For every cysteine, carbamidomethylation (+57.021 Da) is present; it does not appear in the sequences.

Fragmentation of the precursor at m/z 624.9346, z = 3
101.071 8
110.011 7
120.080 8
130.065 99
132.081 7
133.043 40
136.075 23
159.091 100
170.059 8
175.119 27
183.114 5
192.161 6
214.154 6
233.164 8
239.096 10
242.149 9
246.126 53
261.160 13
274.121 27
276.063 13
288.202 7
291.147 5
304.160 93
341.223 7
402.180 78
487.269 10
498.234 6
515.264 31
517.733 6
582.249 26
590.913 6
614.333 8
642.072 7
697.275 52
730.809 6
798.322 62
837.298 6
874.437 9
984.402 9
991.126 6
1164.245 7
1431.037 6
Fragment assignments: y1 (175.119) | y2 (304.160) | y4 (582.249) | y5 (697.275) | y6 (798.322) | y7 (984.402) | b2 (274.121) | b3 (402.180) | b4 (515.264) | b5 (614.333) | b4-NH3 (498.234) | a1 (133.043) | a2 (246.126) | a4 (487.269) | int. LQ-CO (214.154) | int. LQ (242.149) | int. CD (276.063) | immonium Q (101.071) | immonium Y (136.075) | immonium W (159.091)
What it could be:
1. CLQIVCDWTDYDER (99%)
Monoisotopic mass: 1871.7818 Da
Error: +0.1 ppm
Share of listed intensity explained: 73%
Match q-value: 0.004
Neutral mass: 1871.782 Da
Cleavage: one end was not made by the enzyme
Residues the ladder does not order: C1-L2, C6-D7, Y11-D12

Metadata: Digested with trypsin. Which instrument? Q Exactive.